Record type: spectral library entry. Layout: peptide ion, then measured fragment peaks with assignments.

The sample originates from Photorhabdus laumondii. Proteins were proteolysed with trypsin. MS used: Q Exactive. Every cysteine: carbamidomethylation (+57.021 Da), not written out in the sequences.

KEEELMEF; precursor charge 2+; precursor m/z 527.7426
74.061 4
84.045 14 imm. E-H2O
84.081 31 imm. K-NH3
86.097 44 imm. L/I
102.055 39 imm. E
104.053 42 imm. M
110.072 23
120.081 94 imm. F
129.102 9
136.076 5
157.133 4
166.086 100 y1
173.129 50
175.120 4
183.149 4
185.129 3
201.123 11
207.113 3
209.104 5
215.121 4
223.156 5
231.113 19
233.096 4 ME-CO internal
240.134 4 b2-H2O
258.145 7 b2
259.093 3 EE internal
261.091 14 ME internal
277.118 53 y2-H2O
295.129 4 y2
322.187 12
325.188 3
331.208 10
369.177 4 b3-H2O
372.178 5 EEL internal
377.682 4
387.187 4 b3
388.134 4 EEE internal
400.725 3
435.274 3
436.243 34
471.762 8
484.240 5
498.219 4 b4-H2O
506.309 6
516.231 7 b4
561.337 4
589.308 7
601.315 5 a5
611.311 6
617.299 8
617.818 7
621.336 16
629.316 26 b5
647.273 4
662.382 6
684.357 4
691.352 4
732.357 4 a6
734.421 20
742.342 6 b6-H2O
754.358 14
760.355 19 b6
889.394 10 b7
967.473 4
Match probability: 99%

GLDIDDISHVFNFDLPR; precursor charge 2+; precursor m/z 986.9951
136.076 6
143.118 16 a2
171.113 15 b2
175.119 21 y1
185.129 5
201.124 20 IS internal
225.099 6 SH internal
229.119 15 LD internal
255.145 15 y2-NH3
272.172 41 y2
286.140 63 b3
298.212 5
344.146 19 DID internal
371.230 14 a4
385.256 89 y3
399.225 12 b4
401.167 10
459.172 15 DIDD internal
498.183 6
500.284 14 y4
514.251 9 b5
516.195 9
572.800 12 y9++
601.283 7 a6
611.267 8 b6-H2O
616.316 12 y10++
629.277 29 b6
647.352 14 y5
672.859 9 y11++
714.370 8 a7
716.311 6
730.369 16 y12++
742.365 9 b7
761.396 29 y6
785.370 6
787.885 13 y13++
829.396 6 b8
844.426 24 y14++
873.465 6
901.943 14 y15++
908.464 94 y7
938.458 13 a9
948.442 13 b9-H2O
960.465 6
966.454 24 b9
969.469 6
977.990 14 p-H2O++
978.490 23 p-NH3++
1007.533 57 y8
1037.528 8 a10
1065.524 34 b10
1098.601 8
1144.592 57 y9
1202.713 5
1212.594 12 b11
1213.604 13 y10-H2O
1231.625 100 y10
1326.644 6 b12
1344.708 17 y11
1459.739 14 y12
1574.764 29 y13
1588.733 19 b14
1701.821 7 b15
1702.818 9 b15 isotope
Match probability: 99%

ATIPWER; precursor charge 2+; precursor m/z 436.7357
69.071 2
70.066 12 imm. P
72.082 10
74.061 2 imm. T
84.045 3 imm. E-H2O
84.082 3
86.097 100 imm. L/I
88.040 1
100.076 3
101.072 2
102.055 2 imm. E
104.053 2
110.072 4
120.081 6
127.087 2
129.103 4
130.087 1
136.076 2
143.118 1
145.098 7 a2
147.113 2
155.082 7 b2-H2O
156.076 1
157.134 2
173.092 11 b2
175.119 10 y1
185.129 1
187.145 3
197.129 1
200.140 2
240.171 2
256.145 2 PW-CO internal
268.166 9 b3-H2O
284.141 3 PW internal
294.151 32 y4++
304.163 2 y2
350.693 2 y5++
413.183 1 PWE internal
490.242 6 y3
570.267 3 y4-NH3
587.295 62 y4
700.379 6 y5
Match probability: 99%

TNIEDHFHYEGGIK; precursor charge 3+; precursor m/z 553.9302
120.081 7 imm. F
129.066 35
129.103 38 y1-H2O
130.087 36 y1-NH3
136.076 13 imm. Y
147.113 45 y1
159.092 8
171.077 20
172.071 10
181.061 11
188.103 14 a2
198.088 11 b2-H2O
199.072 15 b2-NH3
200.139 18 NI-CO internal
216.098 100 b2
228.135 7 NI internal
234.145 14
253.093 11 DH internal
257.139 5 HF-CO internal
260.197 7 y2
284.161 20
285.135 9 HF internal
329.182 7 b3
364.126 6 EDH-H2O internal
374.240 29 y4
382.134 11 EDH internal
402.207 9 y7++
467.225 6 y8-NH3++
475.745 9 y8++
495.221 7 IEDH internal
503.285 17 y5
516.258 8
542.255 5
542.585 7
544.272 43 y9++
548.256 13 p-NH3+++
584.258 6
592.776 6 y10-H2O++
593.253 12
601.783 41 y10++
642.282 6
650.271 6
657.299 48 y11-H2O++
666.314 49
666.805 37
667.342 13
671.296 12
692.287 10
713.843 12 y12-H2O++
722.847 73 y12++
727.841 15
762.851 6
763.349 7
771.355 18 y13-NH3++
779.870 25 y13++
785.353 16
803.405 49 y7
875.403 21
950.474 33 y8
1072.424 5
1087.533 6 y9
1185.499 10
1186.486 6
1202.563 5 y10
Match probability: 99%